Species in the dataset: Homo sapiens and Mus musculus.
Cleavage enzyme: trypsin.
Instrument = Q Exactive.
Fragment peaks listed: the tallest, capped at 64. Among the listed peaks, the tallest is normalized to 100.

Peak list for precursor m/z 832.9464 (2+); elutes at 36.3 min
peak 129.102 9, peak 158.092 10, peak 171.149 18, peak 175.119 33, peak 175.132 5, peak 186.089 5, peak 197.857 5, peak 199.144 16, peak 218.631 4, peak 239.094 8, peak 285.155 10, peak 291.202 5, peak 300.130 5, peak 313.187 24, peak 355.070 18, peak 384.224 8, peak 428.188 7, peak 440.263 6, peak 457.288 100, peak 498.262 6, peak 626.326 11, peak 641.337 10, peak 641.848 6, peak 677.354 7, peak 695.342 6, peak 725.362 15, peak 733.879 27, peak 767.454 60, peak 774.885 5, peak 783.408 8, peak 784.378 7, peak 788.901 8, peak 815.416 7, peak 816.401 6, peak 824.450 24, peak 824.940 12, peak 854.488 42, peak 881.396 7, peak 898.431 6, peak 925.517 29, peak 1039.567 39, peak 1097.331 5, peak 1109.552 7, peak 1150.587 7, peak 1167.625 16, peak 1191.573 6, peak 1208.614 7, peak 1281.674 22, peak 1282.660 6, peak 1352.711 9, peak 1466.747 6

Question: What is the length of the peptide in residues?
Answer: The peptide is 16 residues long.

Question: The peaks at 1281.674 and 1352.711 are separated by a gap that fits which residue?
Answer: Peak-to-peak difference 71.037; matches alanine (A), residue mass 71.037.

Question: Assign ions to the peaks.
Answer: 175.119 [y1+], 457.288 [y4+], 767.454 [y7+], 854.488 [y8+], 925.517 [y9+], 1039.567 [y10+], 1167.625 [y11+], 1281.674 [y12+], 641.337 [y12++], 1352.711 [y13+], 1466.747 [y14+], 733.879 [y14++], 783.408 [y15++], 199.144 [b2+], 313.187 [b3+], 384.224 [b4+], 498.262 [b5+], 626.326 [b6+], 898.431 [b9+], 1208.614 [b12+], 158.092 [y1-NH3+], 440.263 [y4-NH3+], 1150.587 [y11-NH3+], 725.362 [y14-NH3++], 1191.573 [b12-NH3+], 171.149 [a2+], 186.089 [int(NA)], 285.155 [int(VNA)], 300.130 [int(NAN)], 428.188 [int(NANQ)]

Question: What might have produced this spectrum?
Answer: VVNANQNASPNVPGKR
Estimated confidence: confident
Not ruled out: none in contention

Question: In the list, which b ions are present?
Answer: b2, b3, b4, b5, b6, b9 and b12.

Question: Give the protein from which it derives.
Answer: MAX gene-associated protein (MGA, Q8IWI9, Homo sapiens), residues 599 to 614.